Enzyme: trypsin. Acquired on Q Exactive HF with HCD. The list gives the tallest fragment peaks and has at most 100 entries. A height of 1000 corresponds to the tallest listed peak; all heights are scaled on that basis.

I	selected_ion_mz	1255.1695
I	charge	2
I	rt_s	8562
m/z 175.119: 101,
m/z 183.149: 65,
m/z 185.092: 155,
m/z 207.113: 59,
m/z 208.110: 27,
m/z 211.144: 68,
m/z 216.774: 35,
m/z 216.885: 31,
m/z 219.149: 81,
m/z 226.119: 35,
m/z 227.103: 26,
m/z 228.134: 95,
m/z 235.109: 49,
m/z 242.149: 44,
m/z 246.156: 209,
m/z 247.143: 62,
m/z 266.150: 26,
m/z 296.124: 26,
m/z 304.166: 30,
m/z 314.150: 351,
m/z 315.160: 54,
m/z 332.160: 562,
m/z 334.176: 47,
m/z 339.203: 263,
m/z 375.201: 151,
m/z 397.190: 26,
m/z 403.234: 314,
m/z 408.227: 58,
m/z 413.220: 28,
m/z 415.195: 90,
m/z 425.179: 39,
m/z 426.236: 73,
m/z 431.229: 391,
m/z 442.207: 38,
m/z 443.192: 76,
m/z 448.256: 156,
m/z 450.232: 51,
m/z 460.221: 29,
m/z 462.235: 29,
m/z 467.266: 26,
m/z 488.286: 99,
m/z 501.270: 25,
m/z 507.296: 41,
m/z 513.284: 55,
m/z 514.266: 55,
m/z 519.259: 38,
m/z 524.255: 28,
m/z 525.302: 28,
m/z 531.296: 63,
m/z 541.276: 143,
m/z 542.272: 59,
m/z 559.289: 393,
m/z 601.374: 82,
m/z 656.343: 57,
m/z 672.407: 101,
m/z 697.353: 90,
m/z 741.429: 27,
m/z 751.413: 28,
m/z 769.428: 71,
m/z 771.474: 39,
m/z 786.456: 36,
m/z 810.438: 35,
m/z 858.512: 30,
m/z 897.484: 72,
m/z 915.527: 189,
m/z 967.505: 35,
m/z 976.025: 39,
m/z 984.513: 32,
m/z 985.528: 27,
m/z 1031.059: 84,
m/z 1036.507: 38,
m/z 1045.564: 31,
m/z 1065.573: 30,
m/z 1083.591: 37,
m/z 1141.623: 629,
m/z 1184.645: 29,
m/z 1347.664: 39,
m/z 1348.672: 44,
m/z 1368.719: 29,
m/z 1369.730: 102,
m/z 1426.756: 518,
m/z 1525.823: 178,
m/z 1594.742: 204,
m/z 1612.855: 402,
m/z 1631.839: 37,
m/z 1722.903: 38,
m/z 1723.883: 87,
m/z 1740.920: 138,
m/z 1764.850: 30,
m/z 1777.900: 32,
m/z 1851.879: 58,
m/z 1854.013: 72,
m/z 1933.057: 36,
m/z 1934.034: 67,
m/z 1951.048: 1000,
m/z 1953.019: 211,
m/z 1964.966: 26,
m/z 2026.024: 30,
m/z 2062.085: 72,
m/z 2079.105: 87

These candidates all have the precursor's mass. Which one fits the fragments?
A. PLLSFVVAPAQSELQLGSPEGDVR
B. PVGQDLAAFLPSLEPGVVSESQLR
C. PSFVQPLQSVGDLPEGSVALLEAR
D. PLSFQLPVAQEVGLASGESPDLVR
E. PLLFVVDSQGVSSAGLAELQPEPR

C
b and y ion matches: 2 for A, 1 for B, 29 for C, 2 for D and 2 for E.

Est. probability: 99%
Annotation:
* 175.119 = y1
* 183.149 = int(PL-CO)
* 185.092 = b2
* 207.113 = int(SF-CO)
* 211.144 = int(PL)
* 219.149 = int(FV-CO)
* 226.119 = int(QP)
* 227.103 = int(PE)
* 228.134 = int(VQ)
* 235.109 = int(SF)
* 242.149 = int(LQ)
* 246.156 = y2
* 247.143 = int(FV)
* 304.166 = a3
* 314.150 = b3-H2O
* 332.160 = b3
* 334.176 = int(SFV)
* 339.203 = int(QPL)
* 375.201 = y3
* 403.234 = a4
* 413.220 = b4-H2O
* 426.236 = int(PLQS)
* 431.229 = b4
* 462.235 = int(SFVQ)
* 467.266 = int(QPLQ)
* 488.286 = y4
* 525.302 = int(PLQSV)
* 531.296 = a5
* 541.276 = b5-H2O
* 559.289 = b5
* 601.374 = y5
* 656.343 = b6
* 672.407 = y6
* 741.429 = a7
* 751.413 = b7-H2O
* 769.428 = b7
* 771.474 = y7
* 858.512 = y8
* 897.484 = b8
* 915.527 = y9
* 976.025 = y19^2
* 984.513 = b9
* 1031.059 = y20-H2O^2
* 1065.573 = b10-H2O
* 1083.591 = b10
* 1141.623 = y11
* 1368.719 = b13
* 1369.730 = y13
* 1426.756 = y14
* 1525.823 = y15
* 1612.855 = y16
* 1722.903 = y17-H2O
* 1723.883 = y17-NH3
* 1740.920 = y17
* 1854.013 = y18
* 1933.057 = y19-H2O
* 1934.034 = y19-NH3
* 1951.048 = y19
* 2062.085 = y20-NH3
* 2079.105 = y20